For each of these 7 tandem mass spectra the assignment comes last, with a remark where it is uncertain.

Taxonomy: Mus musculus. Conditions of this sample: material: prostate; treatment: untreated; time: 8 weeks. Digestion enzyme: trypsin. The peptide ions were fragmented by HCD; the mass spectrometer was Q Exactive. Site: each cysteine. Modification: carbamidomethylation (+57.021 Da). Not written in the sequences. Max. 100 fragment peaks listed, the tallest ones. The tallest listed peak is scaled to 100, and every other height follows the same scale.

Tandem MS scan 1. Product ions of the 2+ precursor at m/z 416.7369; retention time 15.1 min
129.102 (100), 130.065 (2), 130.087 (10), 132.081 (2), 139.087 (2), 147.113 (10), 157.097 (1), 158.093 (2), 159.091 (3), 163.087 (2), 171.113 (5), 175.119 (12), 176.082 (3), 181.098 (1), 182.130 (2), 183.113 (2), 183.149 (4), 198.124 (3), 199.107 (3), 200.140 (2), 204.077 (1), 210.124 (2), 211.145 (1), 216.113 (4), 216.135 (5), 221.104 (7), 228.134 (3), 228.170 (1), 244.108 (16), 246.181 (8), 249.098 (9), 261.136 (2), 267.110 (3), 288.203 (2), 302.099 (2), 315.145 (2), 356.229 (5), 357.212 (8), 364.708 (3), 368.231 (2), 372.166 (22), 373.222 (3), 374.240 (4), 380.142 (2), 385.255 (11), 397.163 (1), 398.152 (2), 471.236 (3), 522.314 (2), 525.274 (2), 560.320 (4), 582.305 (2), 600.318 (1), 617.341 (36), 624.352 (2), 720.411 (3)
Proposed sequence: SKGWQVK
Certainty: very strong, 99%
Also possible: none found
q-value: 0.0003
Marked peaks: {"129.102": "y1-H2O", "617.341": "y5", "372.166": "internal GWQ", "130.087": "y1-NH3", "147.113": "y1", "246.181": "y2", "357.212": "y3-NH3", "356.229": "y3-H2O", "216.135": "b2", "374.240": "y3", "560.320": "y4", "373.222": "y6(2+)", "364.708": "y6-NH3(2+)", "199.107": "b2-NH3", "198.124": "b2-H2O", "159.091": "imm. W", "471.236": "internal GWQV", "600.318": "y5-NH3", "228.170": "y2-H2O"}

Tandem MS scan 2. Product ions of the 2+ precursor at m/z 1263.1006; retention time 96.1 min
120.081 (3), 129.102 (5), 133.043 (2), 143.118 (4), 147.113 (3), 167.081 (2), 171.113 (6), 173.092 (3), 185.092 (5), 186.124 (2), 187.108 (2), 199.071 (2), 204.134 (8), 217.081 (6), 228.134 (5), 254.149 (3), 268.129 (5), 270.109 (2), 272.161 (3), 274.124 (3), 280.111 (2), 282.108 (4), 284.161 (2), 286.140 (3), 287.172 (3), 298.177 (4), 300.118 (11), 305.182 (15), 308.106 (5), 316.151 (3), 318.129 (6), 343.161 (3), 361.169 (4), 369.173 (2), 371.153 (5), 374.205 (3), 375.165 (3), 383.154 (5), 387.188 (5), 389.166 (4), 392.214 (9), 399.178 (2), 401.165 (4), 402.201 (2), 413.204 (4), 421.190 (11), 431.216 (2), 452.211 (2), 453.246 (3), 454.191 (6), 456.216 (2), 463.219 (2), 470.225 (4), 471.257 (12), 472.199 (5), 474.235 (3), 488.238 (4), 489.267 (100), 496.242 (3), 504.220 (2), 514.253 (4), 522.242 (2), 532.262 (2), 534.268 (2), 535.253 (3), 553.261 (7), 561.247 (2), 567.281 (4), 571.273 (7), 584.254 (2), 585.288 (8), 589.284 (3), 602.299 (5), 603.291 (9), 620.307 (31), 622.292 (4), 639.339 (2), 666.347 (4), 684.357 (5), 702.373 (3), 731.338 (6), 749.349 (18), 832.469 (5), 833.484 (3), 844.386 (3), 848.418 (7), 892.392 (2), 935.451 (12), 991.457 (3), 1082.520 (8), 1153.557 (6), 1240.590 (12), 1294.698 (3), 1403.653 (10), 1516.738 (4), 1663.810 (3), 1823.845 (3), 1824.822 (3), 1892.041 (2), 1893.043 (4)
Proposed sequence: VATDTTLCFLYSAFSVEMPSTGK
Certainty: very strong, 99%
Also possible: none found
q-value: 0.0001
Marked peaks: {"489.267": "y5", "620.307": "y6", "749.349": "y7", "305.182": "y3", "935.451": "y9", "1240.590": "y12", "471.257": "y5-H2O", "421.190": "internal LCF", "300.118": "internal TDT-H2O", "1403.653": "y13", "392.214": "y4", "1082.520": "y10", "204.134": "y2", "571.273": "b6-H2O", "848.418": "y8", "731.338": "y7-H2O", "1153.557": "y11", "171.113": "b2", "318.129": "internal TDT", "217.081": "internal TD", "684.357": "b7-H2O", "308.106": "internal CF", "387.188": "b4", "129.102": "y1-H2O", "268.129": "internal PST-H2O", "185.092": "internal PS", "602.299": "y6-H2O", "470.225": "b5-H2O", "1516.738": "y14", "389.166": "internal ATDT", "488.238": "b5", "143.118": "a2", "1663.810": "y15", "343.161": "internal PSTG", "287.172": "y3-H2O", "1823.845": "y16", "374.205": "y4-H2O", "589.284": "b6", "702.373": "b7", "272.161": "b3", "173.092": "internal AT", "316.151": "internal SVE", "286.140": "internal PST", "120.081": "imm. F", "254.149": "b3-H2O", "991.457": "b9-H2O", "274.124": "internal LC", "147.113": "y1", "844.386": "b8-H2O", "280.111": "internal CF-CO", "431.216": "internal DTTL", "584.254": "internal CFLY", "187.108": "y2-NH3", "167.081": "internal PS-H2O", "199.071": "internal TD-H2O", "369.173": "b4-H2O", "463.219": "internal FSVE", "133.043": "imm. C(cam)", "186.124": "y2-H2O", "522.242": "internal TLCF"}

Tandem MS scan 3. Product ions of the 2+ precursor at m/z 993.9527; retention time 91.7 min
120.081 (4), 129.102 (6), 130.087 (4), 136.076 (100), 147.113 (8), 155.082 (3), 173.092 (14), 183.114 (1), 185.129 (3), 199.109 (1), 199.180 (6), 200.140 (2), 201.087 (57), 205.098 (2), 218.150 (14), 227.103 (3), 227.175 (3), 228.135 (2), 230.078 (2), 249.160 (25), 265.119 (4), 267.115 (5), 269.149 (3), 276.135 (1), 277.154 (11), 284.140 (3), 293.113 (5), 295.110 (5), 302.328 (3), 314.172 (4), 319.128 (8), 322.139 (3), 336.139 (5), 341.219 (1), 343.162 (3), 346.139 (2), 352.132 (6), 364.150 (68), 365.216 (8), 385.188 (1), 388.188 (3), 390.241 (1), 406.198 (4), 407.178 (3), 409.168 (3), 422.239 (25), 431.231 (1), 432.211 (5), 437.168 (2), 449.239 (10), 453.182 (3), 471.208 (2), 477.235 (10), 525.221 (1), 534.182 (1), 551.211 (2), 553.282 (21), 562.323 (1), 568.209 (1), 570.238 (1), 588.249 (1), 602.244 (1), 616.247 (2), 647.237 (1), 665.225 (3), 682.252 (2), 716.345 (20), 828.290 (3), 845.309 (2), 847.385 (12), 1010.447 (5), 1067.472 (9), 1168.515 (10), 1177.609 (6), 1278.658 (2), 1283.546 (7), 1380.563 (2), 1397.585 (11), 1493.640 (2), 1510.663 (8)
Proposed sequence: AEYILNDTGYMYMGFAK
Certainty: very strong, 99%
Also possible: none found
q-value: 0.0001
Marked peaks: {"136.076": "imm. Y", "364.150": "b3", "201.087": "b2", "422.239": "y4", "249.160": "internal YI-CO", "553.282": "y5", "716.345": "y6", "173.092": "a2", "218.150": "y2", "847.385": "y7", "1397.585": "y12", "277.154": "internal YI", "477.235": "b4", "449.239": "a4", "1168.515": "y10", "1067.472": "y9", "365.216": "y3", "1510.663": "y13", "147.113": "y1", "1283.546": "y11", "352.132": "internal GYM", "129.102": "y1-H2O", "199.180": "internal IL-CO", "293.113": "internal EY", "336.139": "internal MGF", "1010.447": "y8", "295.110": "internal YM", "267.115": "internal YM-CO", "120.081": "imm. F", "406.198": "internal EYI", "130.087": "y1-NH3", "265.119": "internal EY-CO", "322.139": "internal TGY", "407.178": "internal MGFA", "343.162": "internal LND", "388.188": "internal EYI-H2O", "227.175": "internal IL", "453.182": "internal TGYM", "228.135": "internal LN", "200.140": "y2-H2O", "1493.640": "y13-NH3", "346.139": "b3-H2O", "1380.563": "y12-NH3", "230.078": "internal ND", "437.168": "internal DTGY", "205.098": "internal GF", "276.135": "internal GFA", "390.241": "internal YIL", "341.219": "internal ILN"}

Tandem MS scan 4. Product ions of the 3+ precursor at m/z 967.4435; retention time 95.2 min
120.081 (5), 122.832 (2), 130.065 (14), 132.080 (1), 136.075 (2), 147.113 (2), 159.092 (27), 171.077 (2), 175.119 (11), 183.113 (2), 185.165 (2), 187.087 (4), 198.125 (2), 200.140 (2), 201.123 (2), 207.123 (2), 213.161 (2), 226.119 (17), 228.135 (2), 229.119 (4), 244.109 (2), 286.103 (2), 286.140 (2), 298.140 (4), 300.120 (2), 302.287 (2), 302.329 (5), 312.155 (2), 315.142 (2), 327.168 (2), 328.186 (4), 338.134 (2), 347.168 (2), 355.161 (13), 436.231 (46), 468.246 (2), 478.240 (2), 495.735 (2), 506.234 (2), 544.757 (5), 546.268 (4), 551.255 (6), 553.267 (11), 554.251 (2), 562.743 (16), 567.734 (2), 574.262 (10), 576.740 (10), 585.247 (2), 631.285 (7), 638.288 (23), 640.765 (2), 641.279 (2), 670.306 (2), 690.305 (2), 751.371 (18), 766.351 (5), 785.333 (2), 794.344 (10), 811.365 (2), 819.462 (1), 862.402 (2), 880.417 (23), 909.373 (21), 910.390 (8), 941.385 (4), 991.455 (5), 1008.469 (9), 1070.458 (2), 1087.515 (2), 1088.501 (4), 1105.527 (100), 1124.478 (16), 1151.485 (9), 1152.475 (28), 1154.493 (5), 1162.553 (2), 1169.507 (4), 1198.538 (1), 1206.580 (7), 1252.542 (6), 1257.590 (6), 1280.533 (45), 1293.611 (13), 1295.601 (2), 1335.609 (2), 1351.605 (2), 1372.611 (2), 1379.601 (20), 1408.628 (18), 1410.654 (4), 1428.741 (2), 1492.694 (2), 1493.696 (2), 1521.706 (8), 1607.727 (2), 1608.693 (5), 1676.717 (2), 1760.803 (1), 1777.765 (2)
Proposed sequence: [-17.0265]-QDLPHGYDGWQVLDSTPQEISDGGFR
Certainty: very strong, 99%
Also possible: none found
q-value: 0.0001
Marked peaks: {"1105.527": "y10", "436.231": "y4", "1280.533": "b11", "1152.475": "b10", "159.092": "imm. W", "638.288": "y6", "880.417": "y8", "909.373": "b8", "1379.601": "b12", "751.371": "y7", "1408.628": "y13", "226.119": "internal PQ", "1124.478": "a10", "1293.611": "y12", "355.161": "internal PQE", "553.267": "y10(2+)", "175.119": "y1", "576.740": "b10(2+)", "794.344": "b7", "574.262": "b5", "1008.469": "y9", "1521.706": "y14", "631.285": "b6", "1206.580": "y11", "551.255": "y5", "1252.542": "b23-H2O(2+)", "991.455": "y9-NH3", "544.757": "y10-NH3(2+)", "120.081": "imm. F", "766.351": "a7", "546.268": "a5", "229.119": "internal DL", "1088.501": "y10-NH3", "328.186": "internal VLD", "185.165": "internal VL-CO", "228.135": "internal QV", "213.161": "internal VL", "690.305": "b12(2+)", "468.246": "internal PQEI", "286.140": "internal STP", "495.735": "y9-H2O(2+)", "862.402": "y8-H2O", "1607.727": "b14", "640.765": "b11(2+)", "244.109": "internal GW", "1493.696": "b13 iso1", "198.125": "internal PQ-CO", "1351.605": "a12", "1777.765": "b16-H2O", "201.123": "internal IS", "1492.694": "b13", "183.113": "internal IS-H2O", "1087.515": "y10-H2O", "1676.717": "b15-H2O", "136.075": "imm. Y", "312.155": "a3", "200.140": "internal QV-CO", "327.168": "internal TPQ", "670.306": "internal PQEISD", "567.734": "b10-H2O(2+)", "315.142": "internal WQ"}

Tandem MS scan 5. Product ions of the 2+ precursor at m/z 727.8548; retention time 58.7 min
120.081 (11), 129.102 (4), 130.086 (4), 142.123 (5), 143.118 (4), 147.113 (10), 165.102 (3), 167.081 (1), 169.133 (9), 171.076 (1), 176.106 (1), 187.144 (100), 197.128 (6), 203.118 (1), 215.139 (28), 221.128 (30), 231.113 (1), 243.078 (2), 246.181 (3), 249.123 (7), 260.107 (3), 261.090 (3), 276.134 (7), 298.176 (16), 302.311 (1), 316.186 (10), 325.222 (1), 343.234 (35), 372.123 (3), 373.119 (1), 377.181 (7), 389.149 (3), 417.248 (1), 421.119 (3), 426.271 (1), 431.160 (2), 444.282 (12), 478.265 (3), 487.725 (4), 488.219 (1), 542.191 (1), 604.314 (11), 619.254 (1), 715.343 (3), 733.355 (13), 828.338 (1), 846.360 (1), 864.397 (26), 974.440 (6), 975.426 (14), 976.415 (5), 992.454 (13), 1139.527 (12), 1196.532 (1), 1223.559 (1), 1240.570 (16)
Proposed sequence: TITFQMECTPVK
Certainty: very strong, 99%
Also possible: none found
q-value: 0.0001
Marked peaks: {"187.144": "a2", "343.234": "y3", "221.128": "internal TF-CO", "215.139": "b2", "864.397": "y7", "1240.570": "y10", "298.176": "b3-H2O", "975.426": "y8-NH3", "992.454": "y8", "733.355": "y6", "444.282": "y4", "1139.527": "y9", "120.081": "imm. F", "604.314": "y5", "147.113": "y1", "316.186": "b3", "249.123": "internal TF", "276.134": "internal FQ", "377.181": "internal TFQ", "197.128": "b2-H2O", "974.440": "y8-H2O", "130.086": "y1-NH3", "487.725": "y8-H2O(2+)", "129.102": "y1-H2O", "421.119": "internal MEC", "389.149": "internal QME", "246.181": "y2", "715.343": "y6-H2O", "260.107": "internal QM", "261.090": "internal ME", "243.078": "internal ME-H2O", "488.219": "y8-NH3(2+)", "325.222": "y3-H2O", "426.271": "y4-H2O", "231.113": "internal TF-H2O"}

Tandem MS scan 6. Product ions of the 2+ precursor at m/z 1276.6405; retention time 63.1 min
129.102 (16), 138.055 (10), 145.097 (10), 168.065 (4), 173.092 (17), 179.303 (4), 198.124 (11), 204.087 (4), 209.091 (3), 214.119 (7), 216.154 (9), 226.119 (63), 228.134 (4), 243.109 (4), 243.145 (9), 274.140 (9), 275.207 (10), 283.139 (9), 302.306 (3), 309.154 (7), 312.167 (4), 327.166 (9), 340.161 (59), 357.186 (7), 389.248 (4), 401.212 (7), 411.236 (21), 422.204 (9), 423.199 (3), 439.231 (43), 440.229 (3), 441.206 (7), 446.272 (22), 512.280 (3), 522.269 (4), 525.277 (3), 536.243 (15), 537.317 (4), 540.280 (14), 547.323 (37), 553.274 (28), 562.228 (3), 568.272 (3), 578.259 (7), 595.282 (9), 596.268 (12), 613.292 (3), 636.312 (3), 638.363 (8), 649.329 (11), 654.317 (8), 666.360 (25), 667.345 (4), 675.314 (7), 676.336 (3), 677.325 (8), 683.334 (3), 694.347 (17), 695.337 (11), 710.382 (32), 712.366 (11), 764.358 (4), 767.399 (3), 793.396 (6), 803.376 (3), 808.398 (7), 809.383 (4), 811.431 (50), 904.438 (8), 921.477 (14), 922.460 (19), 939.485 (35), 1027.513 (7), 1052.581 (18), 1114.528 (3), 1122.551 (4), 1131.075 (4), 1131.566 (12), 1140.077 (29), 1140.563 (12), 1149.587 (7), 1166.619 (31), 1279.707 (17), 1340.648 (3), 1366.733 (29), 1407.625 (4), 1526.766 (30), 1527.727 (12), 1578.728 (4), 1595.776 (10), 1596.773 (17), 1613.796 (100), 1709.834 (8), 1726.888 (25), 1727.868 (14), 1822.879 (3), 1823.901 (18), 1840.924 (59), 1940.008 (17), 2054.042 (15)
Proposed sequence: TATPQNVNISCSLNLQTYTGNKK
Certainty: very strong, 99%
Also possible: none found
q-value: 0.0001
Marked peaks: {"1613.796": "b15", "226.119": "internal PQ", "340.161": "internal PQN", "1840.924": "y16", "811.431": "y7", "439.231": "internal PQNV", "547.323": "y5", "939.485": "b9", "710.382": "y6", "1166.619": "y10", "1526.766": "y13", "1366.733": "y12", "1140.077": "y20(2+)", "553.274": "internal PQNVN", "666.360": "internal PQNVNI", "1726.888": "y15", "446.272": "y4", "922.460": "b9-NH3", "1052.581": "y9", "1823.901": "y16-NH3", "1279.707": "y11", "694.347": "b7-H2O", "1596.773": "b15-NH3", "173.092": "b2", "1940.008": "y17", "129.102": "y1-H2O", "2054.042": "y18", "921.477": "b9-H2O", "596.268": "b6-NH3", "1131.566": "y20-NH3(2+)", "695.337": "b7-NH3", "712.366": "b7", "198.124": "internal PQ-CO", "1595.776": "b15-H2O", "275.207": "y2", "145.097": "a2", "243.145": "internal NK", "274.140": "b3", "595.282": "b6-H2O", "327.166": "internal TPQ", "1709.834": "y15-NH3", "214.119": "internal NV", "808.398": "b8-H2O", "401.212": "internal TGNK", "1027.513": "y18(2+)", "309.154": "internal TPQ-H2O", "1149.587": "y10-NH3", "1131.075": "y20-H2O(2+)", "389.248": "y3", "809.383": "b8-NH3", "228.134": "internal NI", "243.109": "internal QN", "613.292": "b6"}

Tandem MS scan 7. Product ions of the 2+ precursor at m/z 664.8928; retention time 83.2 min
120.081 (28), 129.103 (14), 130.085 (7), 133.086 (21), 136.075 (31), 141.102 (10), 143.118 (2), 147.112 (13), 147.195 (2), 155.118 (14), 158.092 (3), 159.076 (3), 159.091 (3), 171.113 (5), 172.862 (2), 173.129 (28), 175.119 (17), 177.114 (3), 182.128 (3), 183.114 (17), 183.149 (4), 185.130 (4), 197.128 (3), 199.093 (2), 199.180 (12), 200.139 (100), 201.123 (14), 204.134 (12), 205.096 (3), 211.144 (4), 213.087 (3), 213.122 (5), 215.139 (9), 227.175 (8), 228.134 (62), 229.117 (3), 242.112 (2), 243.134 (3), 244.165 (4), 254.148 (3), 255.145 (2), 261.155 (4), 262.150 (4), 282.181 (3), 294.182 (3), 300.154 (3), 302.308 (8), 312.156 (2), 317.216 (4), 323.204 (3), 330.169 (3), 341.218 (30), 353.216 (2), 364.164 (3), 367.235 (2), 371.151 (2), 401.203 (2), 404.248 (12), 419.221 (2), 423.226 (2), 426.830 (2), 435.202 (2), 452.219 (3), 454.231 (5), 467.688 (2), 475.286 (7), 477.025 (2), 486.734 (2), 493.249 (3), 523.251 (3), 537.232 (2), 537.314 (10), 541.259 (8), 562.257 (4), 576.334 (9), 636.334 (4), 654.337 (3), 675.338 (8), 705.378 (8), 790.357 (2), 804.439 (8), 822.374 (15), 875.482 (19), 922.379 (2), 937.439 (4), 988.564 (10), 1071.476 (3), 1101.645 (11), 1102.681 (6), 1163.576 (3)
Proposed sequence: NILIAVETASLGK
Certainty: weak, 50%
Also possible: NILIAVETASIGK, weak, 50%
I/L variants: identical fragment masses.
Marked peaks (best match): {"200.139": "a2", "228.134": "b2", "341.218": "b3", "173.129": "internal SL-CO", "875.482": "y9", "183.114": "internal SL-H2O", "129.103": "y1-H2O", "201.123": "internal SL", "147.112": "y1", "404.248": "y4", "204.134": "y2", "199.180": "internal IL-CO", "1101.645": "y11", "988.564": "y10", "576.334": "y6", "804.439": "y8", "227.175": "internal IL", "705.378": "y7", "130.085": "y1-NH3", "475.286": "y5", "171.113": "internal AV", "317.216": "y3", "185.130": "internal IA", "229.117": "internal VE", "159.076": "internal AS", "300.154": "internal AVE", "323.204": "b3-H2O", "143.118": "internal AV-CO", "401.203": "internal AVET"}